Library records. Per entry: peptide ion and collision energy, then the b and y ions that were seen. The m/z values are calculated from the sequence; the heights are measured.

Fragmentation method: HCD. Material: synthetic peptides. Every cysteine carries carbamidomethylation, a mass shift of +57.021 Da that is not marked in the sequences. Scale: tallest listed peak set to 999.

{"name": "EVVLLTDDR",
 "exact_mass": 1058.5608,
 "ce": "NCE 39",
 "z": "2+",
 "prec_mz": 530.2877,
 "masses": [175.119, 229.118, 290.146, 328.187, 405.173, 441.271, 506.221, 619.305, 732.389, 831.457, 930.525],
 "heights": [536, 618, 999, 161, 111, 9, 471, 782, 679, 460, 9],
 "annotation": ["y(1)", "b(2)", "y(2)", "b(3)", "y(3)", "b(4)", "y(4)", "y(5)", "y(6)", "y(7)", "y(8)"]}

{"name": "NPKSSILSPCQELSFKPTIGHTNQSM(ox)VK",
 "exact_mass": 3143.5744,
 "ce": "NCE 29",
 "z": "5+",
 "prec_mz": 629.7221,
 "masses": [147.113, 212.103, 246.181, 314.177, 340.198, 370.719, 412.203, 414.235, 427.230, 443.559, 480.249, 480.732, 509.243, 514.262, 564.291, 565.785, 608.307, 627.346, 664.835, 672.347, 687.686, 728.882, 740.430, 741.030, 771.385, 773.380, 802.391, 823.398, 827.462, 845.933, 846.432, 902.475, 966.996, 1017.478, 1031.025, 1111.041, 1328.663],
 "heights": [119, 42, 39, 25, 40, 66, 22, 99, 47, 64, 45, 63, 44, 74, 121, 54, 83, 502, 350, 52, 38, 61, 236, 210, 36, 999, 289, 124, 164, 121, 96, 67, 59, 37, 67, 31, 40],
 "annotation": ["y(1)", "b(2)", "y(2)", "b(6)^2", "b(3)", "b(7)^2", "y(7)^2", "b(8)^2", "b(4)", "y(12)^3", "y(4)", "y(8)^2", "y(9)^2", "b(5)", "y(15)^3", "y(10)^2", "y(5)", "b(6)", "y(12)^2", "b(18)^3", "y(18)^3", "y(13)^2", "b(7)", "y(19)^3", "b(14)^2", "y(20)^3", "y(21)^3", "y(7)", "b(8)", "y(15)^2", "b(23)^3", "y(16)^2", "y(17)^2", "y(9)", "y(18)^2", "y(19)^2", "y(12)"]}

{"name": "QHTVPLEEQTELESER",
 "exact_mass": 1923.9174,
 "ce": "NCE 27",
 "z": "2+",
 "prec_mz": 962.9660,
 "masses": [175.119, 266.125, 367.172, 466.241, 730.349, 762.363, 779.883, 898.937, 991.469, 1120.512, 1249.554, 1362.638, 1459.691, 1558.760, 1659.807],
 "heights": [23, 131, 67, 112, 102, 32, 34, 30, 31, 72, 46, 29, 999, 64, 147],
 "annotation": ["y(1)", "b(2)", "b(3)", "b(4)", "y(12)^2", "y(6)", "y(13)^2", "y(15)^2", "y(8)", "y(9)", "y(10)", "y(11)", "y(12)", "y(13)", "y(14)"]}

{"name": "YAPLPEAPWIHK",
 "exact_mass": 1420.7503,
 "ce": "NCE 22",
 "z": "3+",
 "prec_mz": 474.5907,
 "masses": [147.113, 235.108, 284.172, 332.160, 340.698, 376.216, 445.245, 489.264, 542.297, 545.806, 583.335, 594.332, 629.851, 671.340, 680.388, 742.377, 751.425, 880.468, 977.520, 1090.604],
 "heights": [18, 431, 22, 9, 80, 53, 21, 999, 7, 72, 17, 864, 92, 31, 95, 9, 40, 14, 279, 3],
 "annotation": ["y(1)", "b(2)", "y(2)", "b(3)", "y(5)^2", "y(6)^2", "b(4)", "y(8)^2", "b(5)", "y(9)^2", "y(4)", "y(10)^2", "y(11)^2", "b(6)", "y(5)", "b(7)", "y(6)", "y(7)", "y(8)", "y(9)"]}